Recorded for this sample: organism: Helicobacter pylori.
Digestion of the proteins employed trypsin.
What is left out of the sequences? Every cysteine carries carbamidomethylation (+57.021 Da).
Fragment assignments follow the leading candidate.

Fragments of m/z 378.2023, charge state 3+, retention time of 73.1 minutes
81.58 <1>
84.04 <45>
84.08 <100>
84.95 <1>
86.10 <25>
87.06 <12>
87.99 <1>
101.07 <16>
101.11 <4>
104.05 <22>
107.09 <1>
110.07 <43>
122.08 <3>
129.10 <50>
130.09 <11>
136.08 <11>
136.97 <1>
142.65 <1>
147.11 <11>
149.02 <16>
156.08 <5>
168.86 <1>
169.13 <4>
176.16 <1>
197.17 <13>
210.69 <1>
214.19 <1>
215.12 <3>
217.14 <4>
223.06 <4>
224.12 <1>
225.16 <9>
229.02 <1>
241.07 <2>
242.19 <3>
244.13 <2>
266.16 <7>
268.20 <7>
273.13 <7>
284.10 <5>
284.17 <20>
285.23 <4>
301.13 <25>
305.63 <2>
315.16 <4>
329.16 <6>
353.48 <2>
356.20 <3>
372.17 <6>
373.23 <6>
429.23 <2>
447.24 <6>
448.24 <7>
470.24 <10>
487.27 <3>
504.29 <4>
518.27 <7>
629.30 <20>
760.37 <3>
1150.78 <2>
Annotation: Q-NH3 immonium = 84.04; K-NH3 immonium = 84.08; L/I immonium = 86.10; N immonium = 87.06; Q immonium = 101.07; a(1) = 101.11; M immonium = 104.05; H immonium = 110.07; y(1)-H2O = 129.10; y(1)-NH3 = 130.09; Y immonium = 136.08; y(1) = 147.11; a(2) = 214.19; y(3)++ = 224.12; b(2)-NH3 = 225.16; b(2) = 242.19; b(4)++ = 244.13; y(2)-H2O = 266.16; y(2) = 284.17; y(5)-NH3++ = 315.16; b(3)-NH3 = 356.20; int AYH = 372.17; b(3) = 373.23; y(3) = 447.24; b(4)-NH3 = 470.24; b(4) = 487.27; y(4) = 518.27; y(5)-NH3 = 629.30; y(6) = 760.37
Shortlist: {"KIMNQAYHK": "99%"}
PTMs: none
Formula: C50H81N15O13S
Theoretical neutral mass: 1131.5859 Da
Explained intensity: 77%
Bonds covered: 7 of 8
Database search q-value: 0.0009